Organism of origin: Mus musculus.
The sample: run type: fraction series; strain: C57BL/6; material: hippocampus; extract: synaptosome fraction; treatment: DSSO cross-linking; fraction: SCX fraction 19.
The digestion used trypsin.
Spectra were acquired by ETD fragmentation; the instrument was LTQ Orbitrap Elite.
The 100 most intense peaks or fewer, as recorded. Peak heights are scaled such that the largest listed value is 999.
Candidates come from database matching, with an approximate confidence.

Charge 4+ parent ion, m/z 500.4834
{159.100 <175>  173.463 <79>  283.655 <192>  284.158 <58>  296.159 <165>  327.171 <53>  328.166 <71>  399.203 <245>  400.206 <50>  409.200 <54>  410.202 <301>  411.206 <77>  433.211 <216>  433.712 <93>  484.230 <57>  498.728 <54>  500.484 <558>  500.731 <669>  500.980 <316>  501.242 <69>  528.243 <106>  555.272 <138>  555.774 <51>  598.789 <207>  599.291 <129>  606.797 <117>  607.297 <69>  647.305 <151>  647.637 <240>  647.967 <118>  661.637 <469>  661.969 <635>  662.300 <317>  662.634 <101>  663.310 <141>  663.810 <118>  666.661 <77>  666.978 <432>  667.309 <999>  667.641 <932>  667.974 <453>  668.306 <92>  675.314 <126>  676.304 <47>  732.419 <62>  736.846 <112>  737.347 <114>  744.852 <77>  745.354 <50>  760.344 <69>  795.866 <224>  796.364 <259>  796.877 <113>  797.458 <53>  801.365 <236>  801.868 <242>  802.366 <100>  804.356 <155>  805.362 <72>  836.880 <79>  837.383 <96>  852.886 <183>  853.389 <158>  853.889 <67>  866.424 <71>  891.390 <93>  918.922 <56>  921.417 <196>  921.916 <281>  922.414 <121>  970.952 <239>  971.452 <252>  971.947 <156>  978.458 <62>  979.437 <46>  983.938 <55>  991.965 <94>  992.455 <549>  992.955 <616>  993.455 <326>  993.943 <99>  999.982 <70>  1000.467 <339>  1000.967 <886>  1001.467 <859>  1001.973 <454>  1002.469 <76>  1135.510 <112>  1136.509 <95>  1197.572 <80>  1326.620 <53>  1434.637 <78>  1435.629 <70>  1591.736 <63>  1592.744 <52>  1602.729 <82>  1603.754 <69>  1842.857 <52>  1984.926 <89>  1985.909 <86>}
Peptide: FYAEFESLMDPSRNHR
Probability: 99%
Lower-ranked matches: none found
Modified residues: none
Monoisotopic mass: 1997.9054 Da
Error: -0.4 ppm
Backbone bonds with an ion: 13 of 15
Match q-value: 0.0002
Species: Mus musculus
Measured neutral mass: 1997.904 Da
Residues whose order the peaks leave open: F1-Y2, D10-P11
Labelled peaks: 159.100 z1+ +R, 296.159 z2+ +H, 410.202 z3+ +N, 283.655 z4++ +R, 327.171 z5++ +S, 433.211 z7++ +DP, 498.728 z8++ +M, 555.272 z9++ +L, 598.789 z10++ +S, 736.846 z12++ +FE, 801.365 z13++ +E, 836.880 z14++ +A, 328.166 c2+ +FY, 399.203 c3+ +A, 528.243 c4+ +E, 675.314 c5+ +F, 804.356 c6+ +E, 891.390 c7+ +S, 1135.510 c9+ +LM, 795.866 c13++, 852.886 c14++ +N, 921.417 c15++ +H, 866.424 z7+H+, 1197.572 z10+H+, 1326.620 z11+H+, 1602.729 z13+H+, 500.484 p++++, 666.978 p+++, 284.158 z4++ isotope, 400.206 c3+ isotope, 411.206 z3+ isotope, 433.712 z7++ isotope, 500.731 p++++ isotope, 500.980 p++++ 2nd isotope, 555.774 z9++ isotope, 599.291 z10++ isotope, 667.309 p+++ isotope, 667.641 p+++ 2nd isotope, 667.974 p+++ 3rd isotope, 737.347 z12++ isotope, 796.364 c13++ isotope, 801.868 z13++ isotope, 802.366 z13++ 2nd isotope, 805.362 c6+ isotope, 837.383 z14++ isotope, 853.389 c14++ isotope, 853.889 c14++ 2nd isotope, 921.916 c15++ isotope, 922.414 c15++ 2nd isotope, 1136.509 c9+ isotope